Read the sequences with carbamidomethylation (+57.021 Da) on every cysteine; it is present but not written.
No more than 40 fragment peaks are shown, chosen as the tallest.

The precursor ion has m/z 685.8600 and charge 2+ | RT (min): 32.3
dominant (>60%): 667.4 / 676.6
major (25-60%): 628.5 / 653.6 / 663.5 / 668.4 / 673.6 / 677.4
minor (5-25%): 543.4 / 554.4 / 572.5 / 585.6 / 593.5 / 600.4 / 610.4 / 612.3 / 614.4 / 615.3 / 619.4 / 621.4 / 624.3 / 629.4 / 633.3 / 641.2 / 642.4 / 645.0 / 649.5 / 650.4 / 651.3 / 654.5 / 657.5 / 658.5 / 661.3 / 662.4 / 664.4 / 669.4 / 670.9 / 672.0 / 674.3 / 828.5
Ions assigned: -
Ranking: unassigned

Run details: Sample conditions: run type: standard; material: synthetic tryptic peptide pool. Fragment spectra were generated by CID and measured on Orbitrap Fusion ETD. Fragment masses are of low resolution, good to about 0.5 m/z. No biological sample was used; the peptides were synthesised.